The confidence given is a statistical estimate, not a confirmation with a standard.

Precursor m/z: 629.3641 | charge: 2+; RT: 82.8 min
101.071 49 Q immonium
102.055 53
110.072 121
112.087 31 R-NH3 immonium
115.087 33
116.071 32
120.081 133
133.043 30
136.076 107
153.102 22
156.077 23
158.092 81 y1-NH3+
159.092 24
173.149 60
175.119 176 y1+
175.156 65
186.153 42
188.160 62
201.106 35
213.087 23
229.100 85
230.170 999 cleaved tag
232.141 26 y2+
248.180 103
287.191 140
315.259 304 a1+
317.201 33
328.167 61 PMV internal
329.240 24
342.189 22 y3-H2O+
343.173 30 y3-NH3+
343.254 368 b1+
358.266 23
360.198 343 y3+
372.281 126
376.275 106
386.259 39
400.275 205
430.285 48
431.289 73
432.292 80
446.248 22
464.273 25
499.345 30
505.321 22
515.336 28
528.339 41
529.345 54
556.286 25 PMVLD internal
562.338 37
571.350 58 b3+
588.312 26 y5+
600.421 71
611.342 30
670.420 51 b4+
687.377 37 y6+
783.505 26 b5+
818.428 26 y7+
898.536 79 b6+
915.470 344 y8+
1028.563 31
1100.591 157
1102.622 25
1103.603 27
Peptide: [+229.1629]-LPMVLDQGR (99%)
Chemical formula: C52[13C]4H97N14[15N]O15S
Calculated monoisotopic mass: 1256.7114 Da
Explained intensity: 55%
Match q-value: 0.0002
Protein match: Fc gamma binding protein (FCGBP, A0A3Q2I7S8)
Species: Equus caballus
Residues whose order the peaks leave open: none

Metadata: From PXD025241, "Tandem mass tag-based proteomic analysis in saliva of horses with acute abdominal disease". Sample: Equus caballus. Recorded for this sample: material: saliva; mixed conditions: acute abdominal disease and healthy horses with pooled internal standard. The protease here was trypsin. Acquisition instrument: Q Exactive Plus.